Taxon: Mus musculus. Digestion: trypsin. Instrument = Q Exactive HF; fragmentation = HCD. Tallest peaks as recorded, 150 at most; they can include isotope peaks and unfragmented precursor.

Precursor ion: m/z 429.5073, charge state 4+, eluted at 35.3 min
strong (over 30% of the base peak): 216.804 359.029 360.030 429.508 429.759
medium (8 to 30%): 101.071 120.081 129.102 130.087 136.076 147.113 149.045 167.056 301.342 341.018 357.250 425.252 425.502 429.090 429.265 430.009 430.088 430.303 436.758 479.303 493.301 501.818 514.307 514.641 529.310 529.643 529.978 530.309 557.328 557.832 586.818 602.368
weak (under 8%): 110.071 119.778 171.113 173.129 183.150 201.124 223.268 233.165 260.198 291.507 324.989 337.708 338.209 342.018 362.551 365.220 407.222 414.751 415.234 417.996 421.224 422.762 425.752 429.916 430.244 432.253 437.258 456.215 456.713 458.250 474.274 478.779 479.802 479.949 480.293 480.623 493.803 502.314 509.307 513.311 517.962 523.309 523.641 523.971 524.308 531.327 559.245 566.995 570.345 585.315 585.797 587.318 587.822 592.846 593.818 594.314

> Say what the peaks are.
[(147.113, "y1 +K"), (432.253, "y3 +RE"), (531.327, "y4 +V"), (602.368, "y5 +A"), (523.309, "y13 3+"), (337.708, "b5 2+"), (436.758, "b7 2+ +PT"), (291.507, "b7 3+"), (493.301, "b8 2+ +L"), (557.328, "b9 2+ +Q"), (592.846, "b10 2+ +A"), (523.641, "b13 3+ +VRE"), (129.102, "y1-H2O"), (130.087, "y1-NH3"), (415.234, "y3-NH3"), (513.311, "y4-H2O"), (514.307, "y4-NH3"), (233.165, "a2"), (425.252, "parent-NH3 4+"), (429.508, "parent 4+"), (101.071, "imm. Q"), (120.081, "imm. F"), (425.502, "parent-NH3 4+ 13C"), (425.752, "parent-NH3 4+ 13C2"), (429.759, "parent 4+ 13C"), (430.009, "parent 4+ 13C2"), (437.258, "b7 2+ 13C"), (493.803, "b8 2+ 13C"), (523.971, "b13 3+ 13C"), (524.308, "b13 3+ 13C2"), (557.832, "b9 2+ 13C")]

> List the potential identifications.
FLTRRPTLQAVREK
Confidence: confident, 99%